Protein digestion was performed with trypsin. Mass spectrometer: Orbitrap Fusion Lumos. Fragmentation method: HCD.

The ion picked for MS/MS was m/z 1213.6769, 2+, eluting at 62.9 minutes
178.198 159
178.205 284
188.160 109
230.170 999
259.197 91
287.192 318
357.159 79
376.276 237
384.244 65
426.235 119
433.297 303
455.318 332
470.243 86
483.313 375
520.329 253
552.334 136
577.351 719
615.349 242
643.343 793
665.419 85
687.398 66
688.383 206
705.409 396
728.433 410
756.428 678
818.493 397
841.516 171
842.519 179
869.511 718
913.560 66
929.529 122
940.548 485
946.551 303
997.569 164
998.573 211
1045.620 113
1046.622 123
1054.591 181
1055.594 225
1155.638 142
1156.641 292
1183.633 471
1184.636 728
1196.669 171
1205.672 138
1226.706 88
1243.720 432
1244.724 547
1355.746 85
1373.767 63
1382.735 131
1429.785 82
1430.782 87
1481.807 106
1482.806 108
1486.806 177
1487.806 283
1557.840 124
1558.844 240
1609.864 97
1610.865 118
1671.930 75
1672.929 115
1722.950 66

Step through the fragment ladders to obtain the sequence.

The precursor sits at m/z 1213.6769 with charge 2+, so the neutral mass is 2425.339 Da.

y series | from C-terminus | start H2O + H+ (19.018):
y1 376.276: +357.258 = K(+229.16)
y2 433.297: +57.021 = G
y3 520.329: +87.032 = S
y4 577.351: +57.022 = G
y5 705.409: +128.058 = Q
y6 818.493: +113.084 = L/I
y7 946.551: +128.058 = Q
y8 1045.620: +99.069 = V
y10 1243.720: +198.100 = tentatively P + T, order unknown
y(n) 1429.785: +186.065 = tentatively W, or A + D, or E + G, order unknown
y(n) 1486.806: +57.021 = G
y(n) 1557.840: +71.034 = A
Delta (MH+ - last y): 868.51 = a gap, left open

b series, reading in from the N-terminus, initial value a proton (1.007):
b1 287.192: +286.185 = G with the terminal +229.16
b2 384.244: +97.052 = P
b3 483.313: +99.069 = V
b4 643.343: +160.030 = C(+57.02)
b5 756.428: +113.085 = L/I
b6 869.511: +113.083 = L/I
b7 940.548: +71.037 = A
b8 997.569: +57.021 = G
b9 1054.591: +57.022 = G
b10 1183.633: +129.042 = E

Sequence with mass gaps: [+229.1629]-GPVC[+57.0215]LLAGGE<gap 198.100>VQLQGSGK[+229.1629]. Any L could be I.

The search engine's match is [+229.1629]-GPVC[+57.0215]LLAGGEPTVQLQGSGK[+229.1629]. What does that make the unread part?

- PT: calculated 198.100, observed 198.100
Peptide mass: 2425.340 Da (calculated).

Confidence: 99%
Ion assignments:
mz,ion
230.17,intact tag
643.34,b4
577.35,y4
869.51,b6
756.43,b5
1244.72,y10 isotope
940.55,b7
1183.63,b10
1243.72,y10
728.43,a5
818.49,y6
705.41,y5
483.31,b3
455.32,a3
287.19,b1
946.55,y7
433.30,y2
1487.81,y13 isotope
520.33,y3
615.35,a4
376.28,y1
1055.59,b9 isotope
688.38,y5-NH3
1054.59,b9
842.52,a6 isotope
1486.81,y13
841.52,a6
997.57,b8
1155.64,a10
1557.84,y14
1046.62,y8 isotope
929.53,y7-NH3
426.24,internal PTVQ
1045.62,y8
259.20,a1
1430.78,y12 isotope
470.24,internal PVC[+57.0215]L
1355.75,y11-NH3
1429.79,y12
357.16,internal PVC[+57.0215]
687.40,y5-H2O
384.24,b2